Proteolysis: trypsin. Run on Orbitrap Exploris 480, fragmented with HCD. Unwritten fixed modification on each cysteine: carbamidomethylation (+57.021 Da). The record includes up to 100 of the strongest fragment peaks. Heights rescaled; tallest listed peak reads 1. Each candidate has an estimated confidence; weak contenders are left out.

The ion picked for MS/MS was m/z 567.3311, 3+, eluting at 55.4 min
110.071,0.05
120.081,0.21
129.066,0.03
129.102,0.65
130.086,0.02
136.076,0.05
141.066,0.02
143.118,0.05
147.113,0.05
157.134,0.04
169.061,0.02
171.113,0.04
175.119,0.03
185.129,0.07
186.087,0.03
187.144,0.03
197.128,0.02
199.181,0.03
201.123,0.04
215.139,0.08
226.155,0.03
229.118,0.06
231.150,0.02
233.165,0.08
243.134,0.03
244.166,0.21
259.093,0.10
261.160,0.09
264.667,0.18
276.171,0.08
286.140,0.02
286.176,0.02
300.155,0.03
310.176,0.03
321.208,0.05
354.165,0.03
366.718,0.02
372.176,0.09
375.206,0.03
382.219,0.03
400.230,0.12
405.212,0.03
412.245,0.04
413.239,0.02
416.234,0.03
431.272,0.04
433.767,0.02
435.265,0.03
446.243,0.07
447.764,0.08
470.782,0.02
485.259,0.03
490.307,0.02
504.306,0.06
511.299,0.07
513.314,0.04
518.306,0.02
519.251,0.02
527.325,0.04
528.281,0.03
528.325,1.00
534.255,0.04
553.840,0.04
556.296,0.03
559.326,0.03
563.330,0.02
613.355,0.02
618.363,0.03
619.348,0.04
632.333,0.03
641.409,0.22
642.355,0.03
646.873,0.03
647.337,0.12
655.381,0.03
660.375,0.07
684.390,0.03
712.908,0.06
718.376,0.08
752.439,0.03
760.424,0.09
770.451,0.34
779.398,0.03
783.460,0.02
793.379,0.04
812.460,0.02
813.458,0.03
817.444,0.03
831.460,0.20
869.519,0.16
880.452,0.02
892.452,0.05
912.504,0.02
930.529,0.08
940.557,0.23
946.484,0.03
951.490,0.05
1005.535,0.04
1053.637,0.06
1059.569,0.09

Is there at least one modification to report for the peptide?
Negative.

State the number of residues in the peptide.
14 residues in total.

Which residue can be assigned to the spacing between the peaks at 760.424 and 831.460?
Observed 71.036, residue mass 71.037, matched to alanine (A).

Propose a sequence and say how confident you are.
FKEEIIAVEIPQRK, probability 99%

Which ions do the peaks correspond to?
120.081: immonium F; 129.102: y1-H2O; 130.086: y1-NH3; 143.118: int. AV-CO; 147.113: y1; 157.134: int. IA-CO; 171.113: int. AV; 185.129: int. IA; 201.123: int. VE-CO; 215.139: int. EI-CO; 229.118: int. VE; 243.134: int. EI; 259.093: int. EE; 264.667: y4(2+); 276.171: b2; 300.155: int. AVE; 321.208: y5(2+); 354.165: int. EEI-H2O; 372.176: int. EEI; 382.219: int. PQR; 405.212: b3; 413.239: int. IAVE; 416.234: b7(2+); 431.272: y3; 435.265: y7(2+); 470.782: y8(2+); 485.259: int. EEII; 511.299: y4-NH3; 518.306: y13(3+); 527.325: y9(2+); 528.325: y4; 534.255: b4; 619.348: a5; 641.409: y5; 647.337: b5; 712.908: y12(2+); 752.439: y6-H2O; 760.424: b6; 770.451: y6; 831.460: b7; 869.519: y7; 930.529: b8; 940.557: y8; 1053.637: y9; 1059.569: b9